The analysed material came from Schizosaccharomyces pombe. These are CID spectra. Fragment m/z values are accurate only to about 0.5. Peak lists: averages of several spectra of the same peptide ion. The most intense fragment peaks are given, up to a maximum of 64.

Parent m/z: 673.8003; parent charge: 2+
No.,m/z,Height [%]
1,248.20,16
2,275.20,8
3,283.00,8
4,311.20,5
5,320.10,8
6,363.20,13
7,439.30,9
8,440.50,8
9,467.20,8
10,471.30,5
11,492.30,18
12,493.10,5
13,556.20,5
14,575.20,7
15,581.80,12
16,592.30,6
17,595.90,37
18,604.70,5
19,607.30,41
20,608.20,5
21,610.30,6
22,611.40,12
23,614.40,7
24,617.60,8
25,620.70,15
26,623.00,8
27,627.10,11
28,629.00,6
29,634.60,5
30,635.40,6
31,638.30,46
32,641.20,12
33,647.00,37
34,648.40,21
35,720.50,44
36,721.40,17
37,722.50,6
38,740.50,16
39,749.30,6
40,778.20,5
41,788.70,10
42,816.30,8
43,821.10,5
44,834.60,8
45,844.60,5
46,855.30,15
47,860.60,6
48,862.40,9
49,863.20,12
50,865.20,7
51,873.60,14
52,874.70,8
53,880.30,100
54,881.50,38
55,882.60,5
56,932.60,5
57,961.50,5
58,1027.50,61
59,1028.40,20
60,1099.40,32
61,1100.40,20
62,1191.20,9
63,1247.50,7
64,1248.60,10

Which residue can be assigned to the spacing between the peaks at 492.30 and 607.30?
The two peaks differ by 115.00; this matches aspartate (D), residue mass 115.03.

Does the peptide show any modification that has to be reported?
Yes, it is modified: carbamidomethylation on C5.

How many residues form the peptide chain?
A total of 11 residues.

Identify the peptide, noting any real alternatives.
VGYFC[Carbamidomethyl]LDEDTK
Chance of being right: 99%
Alternative assignments: -

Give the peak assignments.
y(2) 248.20
b(3) 320.10
y(3) 363.20
a(4) 439.30
b(4) 467.20
y(4) 492.30
y(4) 13C 493.10
y(9)²⁺ 595.90
y(5) 607.30
y(5) 13C 608.20
b(5) 627.10
y(6) 720.50
y(6) 13C 721.40
b(6) 740.50
b(7) 855.30
y(7)-H2O 862.40
y(7) 880.30
y(8) 1027.50
y(8) 13C 1028.40
b(9) 1099.40
b(9) 13C 1100.40
y(10) 1247.50

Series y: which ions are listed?
y2, y3, y4, y5, y6, y7, y8, y9 and y10.